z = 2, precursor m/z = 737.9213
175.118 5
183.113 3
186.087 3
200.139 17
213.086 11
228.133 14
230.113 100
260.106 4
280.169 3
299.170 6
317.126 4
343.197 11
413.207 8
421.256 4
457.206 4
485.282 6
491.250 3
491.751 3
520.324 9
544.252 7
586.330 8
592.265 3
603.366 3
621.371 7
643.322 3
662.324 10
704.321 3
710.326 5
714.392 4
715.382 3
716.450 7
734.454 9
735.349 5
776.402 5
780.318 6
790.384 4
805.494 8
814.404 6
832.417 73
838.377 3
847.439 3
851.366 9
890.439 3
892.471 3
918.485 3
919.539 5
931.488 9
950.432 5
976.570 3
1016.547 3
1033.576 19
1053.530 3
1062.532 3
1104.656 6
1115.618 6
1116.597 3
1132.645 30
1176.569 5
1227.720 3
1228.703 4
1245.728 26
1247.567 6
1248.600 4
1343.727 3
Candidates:
#1 LLGHVTIANGGVLPN [very strong, 99%]
Precursor error: -1.6 ppm | Intensity explained: 49% | Cleavages seen: 9 of 14 | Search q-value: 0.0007 | Precursor neutral mass: 1473.828 Da | Order taken from the database: L1-H4, P14-N15
Labelled peaks:
175.118 5 ?
183.113 3 ?
186.087 3 internal-AN
200.139 17 ?
213.086 11 y2-NH3
228.133 14 ?
230.113 100 y2
260.106 4 ?
280.169 3 ?
299.170 6 internal-IAN
317.126 4 ?
343.197 11 y3
413.207 8 ?
421.256 4 b4
457.206 4 ?
485.282 6 ?
491.250 3 ?
491.751 3 ?
520.324 9 b5
544.252 7 ?
586.330 8 ?
592.265 3 ?
603.366 3 b6-H2O
621.371 7 b6
643.322 3 ?
662.324 10 ?
704.321 3 ?
710.326 5 ?
714.392 4 ?
715.382 3 ?
716.450 7 b7-H2O
734.454 9 b7
735.349 5 ?
776.402 5 ?
780.318 6 ?
790.384 4 ?
805.494 8 b8
814.404 6 ?
832.417 73 ?
838.377 3 ?
847.439 3 ?
851.366 9 ?
890.439 3 ?
892.471 3 ?
918.485 3 ?
919.539 5 b9
931.488 9 ?
950.432 5 ?
976.570 3 ?
1016.547 3 b11-NH3
1033.576 19 b11
1053.530 3 ?
1062.532 3 ?
1104.656 6 a12
1115.618 6 b12-NH3
1116.597 3 ?
1132.645 30 b12
1176.569 5 ?
1227.720 3 b13-H2O
1228.703 4 b13-NH3
1245.728 26 b13
1247.567 6 ?
1248.600 4 ?
1343.727 3 ?

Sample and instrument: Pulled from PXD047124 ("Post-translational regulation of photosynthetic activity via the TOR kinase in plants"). Source organism: Nicotiana benthamiana. The sample: material: leaf; treatment: AZD-8055 (TOR inhibitor); dose: 10 µM. Enzyme: trypsin. Precursors were fragmented using HCD; instrument: Q Exactive.